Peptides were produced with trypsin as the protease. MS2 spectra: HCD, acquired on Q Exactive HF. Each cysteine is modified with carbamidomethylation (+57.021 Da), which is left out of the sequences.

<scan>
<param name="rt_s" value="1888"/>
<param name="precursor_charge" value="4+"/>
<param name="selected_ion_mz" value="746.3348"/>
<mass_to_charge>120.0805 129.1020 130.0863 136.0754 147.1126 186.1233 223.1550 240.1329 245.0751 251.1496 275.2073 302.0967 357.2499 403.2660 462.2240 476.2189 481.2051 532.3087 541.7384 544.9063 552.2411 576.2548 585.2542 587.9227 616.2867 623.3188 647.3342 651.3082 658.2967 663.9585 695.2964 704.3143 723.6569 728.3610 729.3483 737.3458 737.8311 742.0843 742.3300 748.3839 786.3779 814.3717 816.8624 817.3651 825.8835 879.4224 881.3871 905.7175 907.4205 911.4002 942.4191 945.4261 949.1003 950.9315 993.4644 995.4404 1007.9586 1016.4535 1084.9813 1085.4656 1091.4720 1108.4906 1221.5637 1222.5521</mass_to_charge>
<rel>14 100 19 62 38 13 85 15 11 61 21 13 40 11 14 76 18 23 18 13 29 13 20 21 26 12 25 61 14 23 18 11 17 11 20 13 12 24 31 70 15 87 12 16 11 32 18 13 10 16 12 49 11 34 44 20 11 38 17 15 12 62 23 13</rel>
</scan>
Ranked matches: {"HIDDAVYHMSYGKDEIDNMTDEQKK": 0.99}
Formula: C126H192N34O46S2
Calculated monoisotopic mass: 2981.3171 Da
Precursor error: -2.4 ppm
Bonds covered: 22 of 24
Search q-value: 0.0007
Observed mass: 2981.310 Da
Explained peaks: 147.1126 (y1); 275.2073 (y2); 403.2660 (y3); 532.3087 (y4); 647.3342 (y5); 748.3839 (y6); 879.4224 (y7); 993.4644 (y8); 1108.4906 (y9); 825.8835 (y14++); 907.4205 (y15++); 950.9315 (y16++); 1016.4535 (y17++); 1084.9813 (y18++); 723.6569 (y18+++); 911.4002 (y23+++); 949.1003 (y24+++); 251.1496 (b2); 481.2051 (b4); 552.2411 (b5); 651.3082 (b6); 814.3717 (b7); 476.2189 (b8++); 541.7384 (b9++); 585.2542 (b10++); 695.2964 (b12++); 816.8624 (b14++); 544.9063 (b14+++); 881.3871 (b15++); 587.9227 (b15+++); 995.4404 (b17++); 663.9585 (b17+++); 129.1020 (y1-H2O); 130.0863 (y1-NH3); 1091.4720 (y9-NH3); 817.3651 (y14-NH3++); 942.4191 (y16-NH3++); 576.2548 (b10-H2O++); 223.1550 (a2); 786.3779 (a7); 742.0843 (p-NH3++++); 186.1233 (internal-GK); 245.0751 (internal-DE); 302.0967 (internal-DDA); 136.0754 (immonium Y); 742.3300 (p-NH3++++ iso1)